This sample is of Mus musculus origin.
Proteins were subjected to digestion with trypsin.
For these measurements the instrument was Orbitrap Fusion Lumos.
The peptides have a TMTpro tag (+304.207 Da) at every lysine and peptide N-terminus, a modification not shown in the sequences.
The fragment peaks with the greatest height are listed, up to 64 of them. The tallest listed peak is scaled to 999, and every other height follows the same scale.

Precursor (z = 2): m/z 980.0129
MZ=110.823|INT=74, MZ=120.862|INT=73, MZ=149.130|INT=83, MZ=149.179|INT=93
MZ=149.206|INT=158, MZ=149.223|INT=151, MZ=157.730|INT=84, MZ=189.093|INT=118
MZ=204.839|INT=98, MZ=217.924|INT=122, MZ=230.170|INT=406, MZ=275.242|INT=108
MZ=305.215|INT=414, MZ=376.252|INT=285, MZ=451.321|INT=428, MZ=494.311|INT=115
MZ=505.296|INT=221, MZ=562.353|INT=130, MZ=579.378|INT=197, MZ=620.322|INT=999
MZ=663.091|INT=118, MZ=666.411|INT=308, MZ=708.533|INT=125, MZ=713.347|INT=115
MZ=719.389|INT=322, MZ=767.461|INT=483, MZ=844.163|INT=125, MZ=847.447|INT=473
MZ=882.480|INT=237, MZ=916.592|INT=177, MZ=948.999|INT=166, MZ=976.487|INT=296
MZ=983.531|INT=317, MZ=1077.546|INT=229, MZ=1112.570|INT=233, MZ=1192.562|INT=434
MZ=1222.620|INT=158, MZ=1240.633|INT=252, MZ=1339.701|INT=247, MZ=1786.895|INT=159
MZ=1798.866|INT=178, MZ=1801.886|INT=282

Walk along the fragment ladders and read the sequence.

With a charge of 2+, the precursor at m/z 980.0129 amounts to 1958.011 Da as a neutral molecule.

y ladder (C-terminus first), start = water + proton (19.018):
y1 451.321: +432.303 = K(+304.21)
y2 579.378: +128.057 = Q
y3 666.411: +87.033 = S
y4 767.461: +101.050 = T
y5 882.480: +115.019 = D
y6 983.531: +101.051 = T
y7 1112.570: +129.039 = E
y8 1240.633: +128.063 = Q
y9 1339.701: +99.068 = V
The gap from the last y ion to the whole peptide (MH+) is 619.32, which corresponds to possibly E + W, after taking off the terminal +304.21 (order not shown)

We read the b series from the N-terminus, starting from a proton (1.007):
b1 376.252: +375.245 = A with the terminal +304.21
b2 505.296: +129.044 = E
b3 620.322: +115.026 = D
b4 719.389: +99.067 = V
b5 847.447: +128.058 = Q
b6 976.487: +129.040 = E
b7 1077.546: +101.059 = T
b8 1192.562: +115.016 = D

Calculated mass 1958.009 Da; matched peptide AEDVQETDTSQK.

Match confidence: very strong, 99%
Matched peaks: [(620.322, "b3"), (767.461, "y4"), (847.447, "b5"), (1192.562, "b8"), (451.321, "y1"), (305.215, "cleaved tag"), (719.389, "b4"), (983.531, "y6"), (666.411, "y3"), (976.487, "b6"), (376.252, "b1"), (1240.633, "y8"), (1339.701, "y9"), (882.480, "y5"), (1112.570, "y7"), (1077.546, "b7"), (505.296, "b2"), (579.378, "y2"), (1222.620, "y8-18"), (562.353, "y2-17")]